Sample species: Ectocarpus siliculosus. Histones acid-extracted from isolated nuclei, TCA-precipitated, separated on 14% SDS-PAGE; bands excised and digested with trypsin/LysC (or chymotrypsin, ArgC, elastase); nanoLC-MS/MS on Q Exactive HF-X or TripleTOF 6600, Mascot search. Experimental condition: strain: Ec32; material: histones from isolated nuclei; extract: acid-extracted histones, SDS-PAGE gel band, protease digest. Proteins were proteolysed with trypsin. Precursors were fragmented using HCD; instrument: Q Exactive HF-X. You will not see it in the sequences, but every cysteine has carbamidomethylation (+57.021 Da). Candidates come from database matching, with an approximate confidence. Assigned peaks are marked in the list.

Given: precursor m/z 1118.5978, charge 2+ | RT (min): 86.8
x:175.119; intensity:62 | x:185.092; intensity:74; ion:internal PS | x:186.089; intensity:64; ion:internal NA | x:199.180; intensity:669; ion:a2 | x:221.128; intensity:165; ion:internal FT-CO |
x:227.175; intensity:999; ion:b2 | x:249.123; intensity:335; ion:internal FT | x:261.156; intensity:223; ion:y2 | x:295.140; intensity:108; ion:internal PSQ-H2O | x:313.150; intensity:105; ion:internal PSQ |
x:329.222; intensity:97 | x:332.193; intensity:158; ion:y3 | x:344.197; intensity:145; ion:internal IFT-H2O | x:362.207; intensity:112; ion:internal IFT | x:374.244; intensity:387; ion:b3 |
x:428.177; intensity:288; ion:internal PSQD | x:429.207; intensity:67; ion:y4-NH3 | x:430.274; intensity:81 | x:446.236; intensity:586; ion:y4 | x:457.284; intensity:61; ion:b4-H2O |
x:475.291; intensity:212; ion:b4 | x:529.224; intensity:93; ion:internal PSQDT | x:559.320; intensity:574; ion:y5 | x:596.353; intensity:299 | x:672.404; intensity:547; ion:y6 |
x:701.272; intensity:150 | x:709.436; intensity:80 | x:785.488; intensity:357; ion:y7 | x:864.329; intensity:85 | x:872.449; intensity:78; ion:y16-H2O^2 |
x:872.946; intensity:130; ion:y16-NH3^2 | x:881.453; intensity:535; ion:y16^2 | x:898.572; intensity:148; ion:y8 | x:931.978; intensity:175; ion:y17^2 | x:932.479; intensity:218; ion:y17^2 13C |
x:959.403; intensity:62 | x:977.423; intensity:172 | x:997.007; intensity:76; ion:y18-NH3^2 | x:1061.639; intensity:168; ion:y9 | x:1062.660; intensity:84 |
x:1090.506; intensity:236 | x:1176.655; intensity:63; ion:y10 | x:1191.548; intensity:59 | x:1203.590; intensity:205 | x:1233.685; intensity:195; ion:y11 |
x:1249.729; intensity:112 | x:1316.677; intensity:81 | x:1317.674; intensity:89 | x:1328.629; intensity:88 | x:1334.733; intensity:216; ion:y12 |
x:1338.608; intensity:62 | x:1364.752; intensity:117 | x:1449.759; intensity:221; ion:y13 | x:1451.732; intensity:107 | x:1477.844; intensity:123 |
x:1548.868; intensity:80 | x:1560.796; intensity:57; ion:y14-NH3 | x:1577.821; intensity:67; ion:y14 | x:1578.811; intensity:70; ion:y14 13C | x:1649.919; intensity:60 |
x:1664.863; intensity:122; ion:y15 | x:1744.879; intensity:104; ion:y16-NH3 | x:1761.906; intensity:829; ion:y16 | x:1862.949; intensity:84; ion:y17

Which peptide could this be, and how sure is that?
IIFTPSQDTGDYIIIINANK [very high]
Probable co-eluting peptide: GAEEMATALDGADVVVIPAGVPR, charge 2, m/z 1119.58; its peaks: y1 175.119, y6 596.353, y7 709.436, y13 1249.729, y14 1364.752, y15 1477.844, y16 1548.868, y17 1649.919